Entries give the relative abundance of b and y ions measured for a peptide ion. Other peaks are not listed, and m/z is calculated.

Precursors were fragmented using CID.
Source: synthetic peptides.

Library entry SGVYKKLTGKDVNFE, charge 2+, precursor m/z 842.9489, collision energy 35
244.129 / 2 b3; 295.129 / 3 y2; 407.193 / 5 b4; 409.172 / 3 y3; 508.240 / 3 y4; 531.819 / 3 b10^2; 535.287 / 4 b5; 589.332 / 3 b11^2; 623.267 / 2 y5; 638.867 / 14 b12^2
639.856 / 8 y11^2; 663.382 / 12 b6; 695.888 / 33 b13^2; 721.388 / 13 y12^2; 751.362 / 9 y6; 769.422 / 100 b14^2; 770.922 / 9 y13^2; 776.466 / 19 b7; 799.433 / 2 y14^2; 808.384 / 21 y7
877.514 / 19 b8; 909.431 / 22 y8; 934.536 / 6 b9; 1022.515 / 23 y9; 1062.631 / 18 b10; 1150.610 / 28 y10; 1177.658 / 13 b11; 1276.726 / 19 b12; 1278.705 / 7 y11; 1390.769 / 2 b13
1441.769 / 2 y12

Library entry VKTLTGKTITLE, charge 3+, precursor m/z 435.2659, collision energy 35
148.060 / 16 y1; 261.145 / 6 y2; 362.192 / 3 y3; 364.737 / 2 b7^2; 415.261 / 6 b8^2; 442.302 / 1 b4; 471.803 / 10 b9^2; 522.327 / 24 b10^2; 538.814 / 1 y10^2; 543.350 / 5 b5
576.324 / 1 y5; 578.869 / 100 b11^2; 602.861 / 2 y11^2

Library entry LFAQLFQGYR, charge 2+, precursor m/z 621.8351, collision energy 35
175.119 / 1 y1; 261.160 / 30 b2; 332.197 / 15 b3; 338.182 / 12 y2; 395.204 / 53 y3; 456.240 / 4 y7^2; 460.255 / 18 b4; 491.759 / 31 y8^2; 523.262 / 39 y4; 565.293 / 12 y9^2
573.340 / 43 b5; 670.331 / 100 y5; 720.408 / 22 b6; 783.415 / 53 y6; 848.466 / 23 b7; 905.488 / 7 b8; 911.473 / 33 y7; 982.510 / 70 y8; 1068.551 / 14 b9; 1129.579 / 1 y9

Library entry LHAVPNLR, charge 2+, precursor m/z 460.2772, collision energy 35
251.150 / 56 b2; 322.187 / 20 b3; 403.735 / 39 y7^2; 421.256 / 15 b4; 499.299 / 31 y4; 598.367 / 20 y5; 669.404 / 100 y6